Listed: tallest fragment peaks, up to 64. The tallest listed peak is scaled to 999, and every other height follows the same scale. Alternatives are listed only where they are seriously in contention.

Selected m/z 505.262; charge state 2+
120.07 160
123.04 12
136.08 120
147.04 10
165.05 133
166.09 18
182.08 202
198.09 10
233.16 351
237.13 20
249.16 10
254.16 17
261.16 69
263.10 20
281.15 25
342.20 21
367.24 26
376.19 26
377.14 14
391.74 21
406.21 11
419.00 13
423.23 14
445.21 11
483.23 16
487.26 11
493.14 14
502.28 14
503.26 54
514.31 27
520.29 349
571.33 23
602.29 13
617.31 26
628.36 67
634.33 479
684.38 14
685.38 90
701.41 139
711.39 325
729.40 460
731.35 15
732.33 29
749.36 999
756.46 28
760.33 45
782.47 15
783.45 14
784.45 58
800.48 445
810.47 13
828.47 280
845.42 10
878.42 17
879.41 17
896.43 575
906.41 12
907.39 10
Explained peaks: 166.09: y1 +F, 423.23: y3 +RT, 520.29: y4 +P, 634.33: y5 +N, 749.36: y6 +D, 896.43: y7 +F, 261.16: b2 +LF, 376.19: b3 +D, 406.21: y3-NH3, 502.28: y4-H2O, 503.26: y4-NH3, 617.31: y5-NH3, 731.35: y6-H2O, 732.33: y6-NH3, 878.42: y7-H2O, 879.41: y7-NH3, 233.16: a2, 263.10: FD internal, 377.14: FDN internal, 483.23: DNPR internal
Sequence: LFDNPRTF
Probability correct: 0.99
Close rivals: nothing close
Mods: none
Elemental formula: C47H68N12O13
Calculated monoisotopic mass: 1008.5029 Da
Bond coverage: 6 of 7
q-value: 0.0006
Protein match: ATP-dependent DNA helicase DDX31 (DDX31, Q9H8H2)
Protein's organism: Homo sapiens
Measured neutral mass: 1008.509 Da
Residues the ladder does not order: R6-T7
Probably co-isolated: RPIFGGTVY, charge 2, m/z 505.28; its peaks: 182.08: y1, 254.16: b2, 281.15: y2, 367.24: b3, 514.31: b4, 571.33: b5, 628.36: b6, 729.40: b7, 828.47: b8

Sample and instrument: The specimen is from Homo sapiens. Conditions of this sample: strain: C1R.B*35:01; material: B-lymphoblastoid cells; genotype: transfected with HLA-B*35:01; treatment: uninfected; extract: HLA class I peptides immunopurified with W6/32 antibody; fraction: pool 1. Enzyme field: none; sample not digested. The instrument was Q Exactive.